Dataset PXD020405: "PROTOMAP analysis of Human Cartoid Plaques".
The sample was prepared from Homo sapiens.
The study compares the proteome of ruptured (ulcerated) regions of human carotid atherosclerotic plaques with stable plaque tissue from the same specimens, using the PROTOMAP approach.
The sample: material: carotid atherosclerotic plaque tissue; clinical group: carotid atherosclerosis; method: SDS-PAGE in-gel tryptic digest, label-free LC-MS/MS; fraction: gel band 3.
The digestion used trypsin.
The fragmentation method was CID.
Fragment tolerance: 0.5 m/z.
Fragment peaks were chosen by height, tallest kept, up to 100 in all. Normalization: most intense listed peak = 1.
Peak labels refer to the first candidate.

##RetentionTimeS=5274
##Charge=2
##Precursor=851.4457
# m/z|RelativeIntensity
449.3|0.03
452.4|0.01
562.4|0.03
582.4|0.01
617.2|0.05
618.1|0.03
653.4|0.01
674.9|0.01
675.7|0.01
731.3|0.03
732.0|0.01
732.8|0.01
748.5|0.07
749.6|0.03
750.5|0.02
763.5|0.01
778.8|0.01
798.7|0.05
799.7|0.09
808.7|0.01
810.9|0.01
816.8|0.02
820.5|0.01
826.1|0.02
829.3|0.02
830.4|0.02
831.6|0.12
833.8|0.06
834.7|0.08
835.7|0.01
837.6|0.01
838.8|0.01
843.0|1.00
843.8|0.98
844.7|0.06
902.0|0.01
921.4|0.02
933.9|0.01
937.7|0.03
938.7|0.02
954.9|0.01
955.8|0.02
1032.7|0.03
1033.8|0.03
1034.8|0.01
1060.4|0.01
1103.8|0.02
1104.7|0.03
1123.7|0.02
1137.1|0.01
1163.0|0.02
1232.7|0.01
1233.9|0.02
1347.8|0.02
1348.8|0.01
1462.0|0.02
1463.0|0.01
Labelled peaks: y4 at 449.3; y5 +L at 562.4; y7 +GE at 748.5; y10 +GKV at 1032.7; y11 +A at 1103.8; y12²⁺ +E at 617.2; b9-NH3 at 937.7; y7 M+1 at 749.6; b9-NH3 M+1 at 938.7
Assignment: QILDEAGKVGELC[Propionamide]AGK
P(correct): 70%